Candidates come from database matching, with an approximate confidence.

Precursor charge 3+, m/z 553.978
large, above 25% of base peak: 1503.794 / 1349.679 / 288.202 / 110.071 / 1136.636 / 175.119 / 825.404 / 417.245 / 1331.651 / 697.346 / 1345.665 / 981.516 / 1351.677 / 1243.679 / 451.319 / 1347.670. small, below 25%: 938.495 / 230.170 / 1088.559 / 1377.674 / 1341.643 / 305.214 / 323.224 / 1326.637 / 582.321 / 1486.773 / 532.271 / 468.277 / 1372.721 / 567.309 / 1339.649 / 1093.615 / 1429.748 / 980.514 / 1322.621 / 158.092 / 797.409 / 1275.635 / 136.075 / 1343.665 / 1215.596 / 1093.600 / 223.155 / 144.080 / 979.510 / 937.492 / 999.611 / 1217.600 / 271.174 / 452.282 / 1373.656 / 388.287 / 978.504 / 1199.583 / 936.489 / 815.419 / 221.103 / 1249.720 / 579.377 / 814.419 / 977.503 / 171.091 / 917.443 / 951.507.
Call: [TMTpro]-FDK[TMTpro]EDEIR
Estimated confidence: 99%
Modified residues: a TMTpro tag on the N-terminus and a TMTpro tag on K3
Calculated mass: 1658.9125 Da
Share of listed intensity explained: 23%
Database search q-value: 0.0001
Taxon: Mus musculus
Residues whose order the peaks leave open: none
Peak labels: 158.092 [y1-NH3], 175.119 [y1], 271.174 [y2-NH3], 288.202 [y2], 305.214 [intact tag], 417.245 [y3], 452.282 [b1], 532.271 [y4], 567.309 [b2], 999.611 [b3], 1093.615 [y6], 1243.679 [b5], 1372.721 [b6]

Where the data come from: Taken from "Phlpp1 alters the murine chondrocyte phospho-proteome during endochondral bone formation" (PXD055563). Species sampled: Mus musculus. Experimental condition: material: chondrocytes; extract: total protein (unenriched); fraction: 12. Proteins were digested with trypsin. Mass spectrometer: Orbitrap Fusion Lumos.